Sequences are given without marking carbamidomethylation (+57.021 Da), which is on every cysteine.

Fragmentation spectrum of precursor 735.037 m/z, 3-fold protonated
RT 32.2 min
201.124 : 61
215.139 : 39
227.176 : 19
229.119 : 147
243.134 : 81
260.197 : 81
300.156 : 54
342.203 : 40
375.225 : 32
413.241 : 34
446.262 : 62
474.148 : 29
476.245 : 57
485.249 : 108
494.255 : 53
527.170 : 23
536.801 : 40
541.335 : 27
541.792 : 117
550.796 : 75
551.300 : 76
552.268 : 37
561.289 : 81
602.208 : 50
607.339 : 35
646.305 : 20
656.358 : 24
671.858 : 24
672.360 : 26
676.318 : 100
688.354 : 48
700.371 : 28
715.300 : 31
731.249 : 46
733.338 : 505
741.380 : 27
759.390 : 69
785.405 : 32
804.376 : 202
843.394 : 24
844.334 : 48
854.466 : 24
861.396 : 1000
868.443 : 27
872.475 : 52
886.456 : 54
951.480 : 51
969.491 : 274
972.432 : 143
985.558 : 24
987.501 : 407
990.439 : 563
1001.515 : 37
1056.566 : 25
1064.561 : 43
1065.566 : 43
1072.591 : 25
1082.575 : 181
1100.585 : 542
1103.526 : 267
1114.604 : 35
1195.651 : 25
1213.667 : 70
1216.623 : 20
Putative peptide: VEIAKDETTIIEGAGDDADIK, confident
Molecular formula: C93H155N23O38
Bond coverage: 18 of 20
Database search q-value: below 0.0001
From protein: Chaperonin GroEL (groL2, A0A0D8FWT3)
Location: 321-341
Protein's organism: Ferrimicrobium acidiphilum
Measured neutral mass: 2202.089 Da
Residues whose order the peaks leave open: V1-E2, I20-K21
Ions assigned: 260.197 (y2) | 375.225 (y3) | 446.262 (y4) | 561.289 (y5) | 676.318 (y6) | 733.338 (y7) | 804.376 (y8) | 861.396 (y9) | 990.439 (y10) | 1103.526 (y11) | 552.268 (y11^2) | 229.119 (b2) | 342.203 (b3) | 413.241 (b4) | 541.335 (b5) | 656.358 (b6) | 785.405 (b7) | 886.456 (b8) | 987.501 (b9) | 494.255 (b9^2) | 1100.585 (b10) | 550.796 (b10^2) | 1213.667 (b11) | 607.339 (b11^2) | 671.858 (b12^2) | 700.371 (b13^2) | 972.432 (y10-H2O) | 868.443 (b8-H2O) | 969.491 (b9-H2O) | 485.249 (b9-H2O^2) | 1082.575 (b10-H2O) | 541.792 (b10-H2O^2) | 1195.651 (b11-H2O) | 201.124 (a2) | 1072.591 (a10) | 215.139 (internal TI) | 227.176 (internal II) | 243.134 (internal EI) | 300.156 (internal IEG) | 551.300 (b10^2 M+1) | 672.360 (b12^2 M+1)

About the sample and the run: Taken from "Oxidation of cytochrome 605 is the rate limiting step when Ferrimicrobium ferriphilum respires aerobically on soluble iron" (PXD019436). The sample was taken from Ferrimicrobium acidiphilum DSM 19497. Sample conditions: strain: DSM 19497; material: cells. The proteins underwent trypsin digestion. MS2 spectra: HCD, acquired on Orbitrap Fusion.